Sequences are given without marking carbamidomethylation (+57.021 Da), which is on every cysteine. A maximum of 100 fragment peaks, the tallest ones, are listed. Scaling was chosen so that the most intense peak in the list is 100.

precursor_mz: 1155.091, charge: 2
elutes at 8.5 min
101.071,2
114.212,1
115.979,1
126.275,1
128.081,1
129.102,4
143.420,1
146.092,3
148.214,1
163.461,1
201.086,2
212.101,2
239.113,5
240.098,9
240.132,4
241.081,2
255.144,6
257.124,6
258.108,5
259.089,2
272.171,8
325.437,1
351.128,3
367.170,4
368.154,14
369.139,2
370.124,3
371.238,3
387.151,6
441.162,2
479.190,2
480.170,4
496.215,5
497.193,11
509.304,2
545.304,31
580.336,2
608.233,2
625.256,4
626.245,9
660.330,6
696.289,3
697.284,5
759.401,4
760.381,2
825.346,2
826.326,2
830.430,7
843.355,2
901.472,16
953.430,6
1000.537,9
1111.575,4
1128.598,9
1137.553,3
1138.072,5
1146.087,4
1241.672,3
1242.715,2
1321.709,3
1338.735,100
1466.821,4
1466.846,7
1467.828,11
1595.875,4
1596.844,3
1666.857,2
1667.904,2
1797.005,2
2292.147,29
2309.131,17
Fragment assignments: 272.171 = y2, 371.238 = y3, 545.304 = y5, 660.330 = y6, 759.401 = y7, 830.430 = y8, 901.472 = y9, 1000.537 = y10, 1128.598 = y11, 1241.672 = y12, 1338.735 = y13, 1466.821 = y14, 1595.875 = y15, 257.124 = b2, 843.355 = b7, 255.144 = y2-17, 1111.575 = y11-17, 1321.709 = y13-17, 239.113 = b2-18, 240.098 = b2-17, 367.170 = b3-18, 368.154 = b3-17, 496.215 = b4-18, 497.193 = b4-17, 625.256 = b5-18, 626.245 = b5-17, 696.289 = b6-18, 697.284 = b6-17, 825.346 = b7-18, 826.326 = b7-17, 953.430 = b8-18, 101.071 = a1, 1146.087 = prec-18^2, 201.086 = int EA, 241.081 = int EE-18, 258.108 = int QE, 259.089 = int EE, 369.139 = int QEE-18, 387.151 = int QEE, 509.304 = int PLQVA
Proposed peptide: QQQEEAEKPLQVAAVDSSVPR
How sure: near certain, 99%
Mods: none | Calculated mass: 2308.1659 Da | Intensity explained: 72% | Bond coverage: 14 of 20 | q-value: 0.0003 | Precursor neutral mass: 2308.167 Da | Residues the ladder does not order: Q3-A6, P20-R21

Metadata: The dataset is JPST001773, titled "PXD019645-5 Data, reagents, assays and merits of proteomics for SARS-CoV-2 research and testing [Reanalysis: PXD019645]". enzyme=trypsin. The experiment used Orbitrap Fusion Lumos as its mass spectrometer.